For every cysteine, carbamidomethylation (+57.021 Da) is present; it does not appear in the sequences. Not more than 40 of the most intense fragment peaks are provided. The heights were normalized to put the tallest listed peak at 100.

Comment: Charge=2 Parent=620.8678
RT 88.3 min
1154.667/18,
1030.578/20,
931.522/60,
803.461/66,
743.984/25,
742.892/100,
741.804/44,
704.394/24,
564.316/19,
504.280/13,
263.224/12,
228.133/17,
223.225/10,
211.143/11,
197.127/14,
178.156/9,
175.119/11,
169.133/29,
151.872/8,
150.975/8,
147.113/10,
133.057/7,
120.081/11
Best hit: IPVQVSILSER, 99%
Chemical formula: C55H97N15O17; Calculated mass: 1239.7187 Da; Precursor mass error: +1.9 ppm; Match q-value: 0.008; Precursor neutral mass: 1239.721 Da; Residues the ladder does not order: S6-I7, L8-E10
What each peak is:
1154.667/18 [n/a],
1030.578/20 [y9],
931.522/60 [y8],
803.461/66 [y7],
743.984/25 [n/a],
742.892/100 [n/a],
741.804/44 [n/a],
704.394/24 [y6],
564.316/19 [y10²⁺],
504.280/13 [y4],
263.224/12 [n/a],
228.133/17 [internal-VQ],
223.225/10 [n/a],
211.143/11 [b2],
197.127/14 [internal-PV],
178.156/9 [n/a],
175.119/11 [y1],
169.133/29 [internal-PV-CO],
151.872/8 [n/a],
150.975/8 [n/a],
147.113/10 [n/a],
133.057/7 [n/a],
120.081/11 [n/a]

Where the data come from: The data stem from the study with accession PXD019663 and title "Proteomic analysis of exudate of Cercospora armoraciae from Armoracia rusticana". The specimen is from Cercospora armoraciae. This study characterises the proteins in droplet exudate produced by the horseradish leaf spot pathogen Cercospora armoraciae grown on potato dextrose agar, to explore the exudate's possible role in virulence. A single pooled exudate sample was analysed by shotgun proteomics, with no comparison groups. Recorded for this sample: material: hyphal exudate droplets; medium: potato dextrose agar; time: 20 days growth. Protease for the digest: trypsin. Data were collected on Orbitrap Fusion Lumos.